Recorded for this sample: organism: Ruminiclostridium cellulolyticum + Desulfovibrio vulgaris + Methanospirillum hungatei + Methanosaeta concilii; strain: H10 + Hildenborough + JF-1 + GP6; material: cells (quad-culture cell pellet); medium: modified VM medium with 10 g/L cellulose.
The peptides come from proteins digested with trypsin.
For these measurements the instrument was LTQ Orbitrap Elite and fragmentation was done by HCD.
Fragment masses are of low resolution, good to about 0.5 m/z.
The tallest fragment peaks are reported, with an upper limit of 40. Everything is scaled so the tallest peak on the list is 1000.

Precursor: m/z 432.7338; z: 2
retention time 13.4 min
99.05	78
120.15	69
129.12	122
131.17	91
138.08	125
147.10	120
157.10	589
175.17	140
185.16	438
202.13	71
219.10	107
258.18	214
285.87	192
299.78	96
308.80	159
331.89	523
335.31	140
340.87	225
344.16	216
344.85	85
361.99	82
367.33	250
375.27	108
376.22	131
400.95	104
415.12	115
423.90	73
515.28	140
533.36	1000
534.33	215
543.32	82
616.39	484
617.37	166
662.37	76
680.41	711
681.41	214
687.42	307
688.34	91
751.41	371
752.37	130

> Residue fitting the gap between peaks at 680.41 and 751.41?
Gap: 71.00 | Match: alanine (A) | Residue mass: 71.04

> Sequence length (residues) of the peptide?
Residues: 8.

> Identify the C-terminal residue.
Residue: arginine (R).

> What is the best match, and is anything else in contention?
* LAM[Oxidation]TGSIR	firm

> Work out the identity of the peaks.
157.10 [a2 or y1-H2O], 175.17 [y1], 185.16 [b2], 331.89 [y6-H2O 2+], 340.87 [y6 2+], 375.27 [y3], 376.22 [y7 2+], 423.90 [parent-H2O 2+], 515.28 [y5-H2O], 533.36 [y5], 534.33 [y5 isotope], 680.41 [y6], 681.41 [y6 isotope], 751.41 [y7], 752.37 [y7 isotope]

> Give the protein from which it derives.
Fructose-bisphosphate aldolase (Ccel_2222, B8I4R0, Ruminiclostridium cellulolyticum), residues 263 to 270.

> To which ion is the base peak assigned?
m/z 533.36 is labelled y5, which refers to the last 5 residues (TGSIR), charge 1+.

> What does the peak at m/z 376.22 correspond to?
The ion observed at m/z 376.22 is y7 2+. It represents the last 7 residues (AMTGSIR), charge 2+.